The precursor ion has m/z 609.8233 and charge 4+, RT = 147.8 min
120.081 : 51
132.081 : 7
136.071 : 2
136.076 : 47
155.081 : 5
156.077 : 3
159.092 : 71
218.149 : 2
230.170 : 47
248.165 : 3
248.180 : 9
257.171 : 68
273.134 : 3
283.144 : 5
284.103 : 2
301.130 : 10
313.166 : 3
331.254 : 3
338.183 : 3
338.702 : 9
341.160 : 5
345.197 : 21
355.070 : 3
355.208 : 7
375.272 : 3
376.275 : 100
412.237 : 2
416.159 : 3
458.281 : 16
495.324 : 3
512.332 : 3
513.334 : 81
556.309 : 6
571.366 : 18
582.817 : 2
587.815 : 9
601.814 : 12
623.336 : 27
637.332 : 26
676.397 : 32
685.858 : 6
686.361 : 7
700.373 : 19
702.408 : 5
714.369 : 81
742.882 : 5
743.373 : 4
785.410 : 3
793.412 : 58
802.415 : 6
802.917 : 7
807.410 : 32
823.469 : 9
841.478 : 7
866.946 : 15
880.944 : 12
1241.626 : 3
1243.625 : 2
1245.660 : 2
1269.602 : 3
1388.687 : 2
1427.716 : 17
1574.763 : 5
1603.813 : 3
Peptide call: (tmt)-DIIMRPSC(cam)APGWFYHK(tmt) (99%)
Formula: C107[13C]8H172N26[15N]2O26S2
Calculated mass: 2435.2648 Da
Error: -0.3 ppm
Matched intensity: 76%
Bond coverage: 12 of 15
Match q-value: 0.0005
From protein: Regenerating islet-derived protein 4 (REG4, Q9BYZ8)
Location: 23-38
Organism: Homo sapiens
Observed mass: 2435.264 Da
Peptide ends: one end was not made by the enzyme
Fragment ions:
120.081 : 51 F immonium
132.081 : 7 ?
136.071 : 2 ?
136.076 : 47 Y immonium
155.081 : 5 internal-PG
156.077 : 3 ?
159.092 : 71 W immonium
218.149 : 2 ?
230.170 : 47 cleaved tag
248.165 : 3 ?
248.180 : 9 ?
257.171 : 68 y2^2
273.134 : 3 internal-YH-CO
283.144 : 5 ?
284.103 : 2 ?
301.130 : 10 internal-YH
313.166 : 3 ?
331.254 : 3 ?
338.183 : 3 ?
338.702 : 9 y3^2
341.160 : 5 internal-PGW
345.197 : 21 b1
355.070 : 3 ?
355.208 : 7 ?
375.272 : 3 ?
376.275 : 100 y1
412.237 : 2 y4^2
416.159 : 3 internal-PSC(cam)A
458.281 : 16 b2
495.324 : 3 y2-H2O
512.332 : 3 ?
513.334 : 81 y2
556.309 : 6 ?
571.366 : 18 b3
582.817 : 2 ?
587.815 : 9 ?
601.814 : 12 b8^2
623.336 : 27 ?
637.332 : 26 b9^2
676.397 : 32 y3
685.858 : 6 b10^2
686.361 : 7 b10^2+i
700.373 : 19 ?
702.408 : 5 b4
714.369 : 81 b11^2
742.882 : 5 ?
743.373 : 4 ?
785.410 : 3 ?
793.412 : 58 ?
802.415 : 6 ?
802.917 : 7 ?
807.410 : 32 b12^2
823.469 : 9 y4
841.478 : 7 b5-NH3
866.946 : 15 ?
880.944 : 12 b13^2
1241.626 : 3 ?
1243.625 : 2 ?
1245.660 : 2 ?
1269.602 : 3 ?
1388.687 : 2 ?
1427.716 : 17 ?
1574.763 : 5 ?
1603.813 : 3 ?

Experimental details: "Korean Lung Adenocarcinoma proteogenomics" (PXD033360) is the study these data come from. The specimen is from Homo sapiens. Proteins were cut into peptides with trypsin. Acquisition: HCD on Q Exactive.